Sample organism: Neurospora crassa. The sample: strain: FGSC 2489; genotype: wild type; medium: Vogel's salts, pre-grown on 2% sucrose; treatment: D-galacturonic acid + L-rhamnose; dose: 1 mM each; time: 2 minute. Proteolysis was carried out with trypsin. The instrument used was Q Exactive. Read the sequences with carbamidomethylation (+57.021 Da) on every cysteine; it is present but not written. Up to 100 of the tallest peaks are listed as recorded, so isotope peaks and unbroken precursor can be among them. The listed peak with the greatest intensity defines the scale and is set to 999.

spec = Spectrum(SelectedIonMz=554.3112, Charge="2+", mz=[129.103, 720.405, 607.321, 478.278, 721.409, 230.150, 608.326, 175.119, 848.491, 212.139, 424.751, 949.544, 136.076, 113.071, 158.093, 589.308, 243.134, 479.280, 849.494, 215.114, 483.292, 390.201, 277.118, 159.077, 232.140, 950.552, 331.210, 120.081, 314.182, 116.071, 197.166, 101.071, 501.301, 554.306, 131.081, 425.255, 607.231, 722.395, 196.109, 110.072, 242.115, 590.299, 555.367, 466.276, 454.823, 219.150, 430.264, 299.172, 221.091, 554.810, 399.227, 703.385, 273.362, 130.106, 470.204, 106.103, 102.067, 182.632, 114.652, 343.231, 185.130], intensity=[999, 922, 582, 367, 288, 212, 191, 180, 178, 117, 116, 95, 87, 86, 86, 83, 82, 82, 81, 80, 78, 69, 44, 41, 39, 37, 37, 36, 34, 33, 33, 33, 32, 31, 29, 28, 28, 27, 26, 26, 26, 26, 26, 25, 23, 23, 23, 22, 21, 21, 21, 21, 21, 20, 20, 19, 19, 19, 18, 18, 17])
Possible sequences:
- ASTKLEFVGR, probability 0.99
Mods: none
Calculated monoisotopic mass: 1106.6084 Da
Error: -0.5 ppm
Protein match: 6-phosphogluconate dehydrogenase, decarboxylating (ppm-2, Q7SFZ4)
Residues: 301-310
Species: Neurospora crassa
Observed mass: 1106.608 Da
Residues the ladder does not order: A1-S2
Ion assignments: 120.081: immonium F, 131.081: a2, 158.093: y1-NH3, 159.077: b2, 175.119: y1, 212.139: int(TK-H2O), 215.114: y2-NH3, 230.150: int(TK), 232.140: y2, 242.115: b3-H2O, 243.134: int(LE), 277.118: int(EF), 314.182: y3-NH3, 331.210: y3, 390.201: int(LEF), 424.751: y7^2, 425.255: y7^2+i, 430.264: int(STKL), 466.276: y8-H2O^2, 478.278: y4, 479.280: y4+i, 483.292: b5-H2O, 501.301: b5, 589.308: y5-H2O, 590.299: y5-NH3, 607.321: y5, 608.326: y5+i, 703.385: y6-NH3, 720.405: y6, 721.409: y6+i, 848.491: y7, 849.494: y7+i, 949.544: y8, 950.552: y8+i